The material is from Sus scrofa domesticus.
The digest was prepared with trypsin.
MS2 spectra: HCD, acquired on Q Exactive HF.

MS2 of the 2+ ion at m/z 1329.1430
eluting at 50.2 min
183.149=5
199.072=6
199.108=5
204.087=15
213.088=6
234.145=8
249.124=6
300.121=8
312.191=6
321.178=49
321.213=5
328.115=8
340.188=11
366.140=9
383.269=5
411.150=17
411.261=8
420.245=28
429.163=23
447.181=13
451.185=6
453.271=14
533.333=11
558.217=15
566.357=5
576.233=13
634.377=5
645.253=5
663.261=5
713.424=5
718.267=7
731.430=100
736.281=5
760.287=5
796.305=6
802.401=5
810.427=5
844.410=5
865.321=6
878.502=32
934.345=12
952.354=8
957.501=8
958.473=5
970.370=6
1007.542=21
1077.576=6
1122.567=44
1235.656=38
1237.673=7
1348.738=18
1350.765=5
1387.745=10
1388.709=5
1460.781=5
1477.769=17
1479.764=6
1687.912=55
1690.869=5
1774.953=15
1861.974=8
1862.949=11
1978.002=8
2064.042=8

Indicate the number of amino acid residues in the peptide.
Length: 24 residues.

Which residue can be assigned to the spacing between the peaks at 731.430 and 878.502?
Peak-to-peak difference 147.072; matches phenylalanine (F), residue mass 147.068.

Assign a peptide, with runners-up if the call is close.
ESETFSDSSPIEIIDEFPTLVSSK
Certainty: 99%

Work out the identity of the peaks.
199.072 = b(2)-H2O | 199.108 = int. PT | 234.145 = y(2) | 249.124 = int. TF | 312.191 = int. PTL | 321.178 = y(3) | 328.115 = b(3)-H2O | 340.188 = int. PIE | 411.261 = int. PTLV | 420.245 = y(4) | 429.163 = b(4)-H2O | 451.185 = int. TFSD | 453.271 = int. PIEI | 533.333 = y(5) | 566.357 = int. PIEII | 576.233 = b(5)-H2O | 634.377 = y(6) | 663.261 = b(6)-H2O | 713.424 = y(7)-H2O | 731.430 = y(7) | 796.305 = b(7) | 865.321 = b(8)-H2O | 878.502 = y(8) | 952.354 = b(9)-H2O | 970.370 = b(9) | 1007.542 = y(9) | 1122.567 = y(10) | 1235.656 = y(11) | 1348.738 = y(12) | 1477.769 = y(13) | 1687.912 = y(15) | 1774.953 = y(16) | 1861.974 = y(17) | 2064.042 = y(19)

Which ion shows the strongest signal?
Peak m/z 731.430 -> y(7): the last 7 residues (PTLVSSK), charge 1+.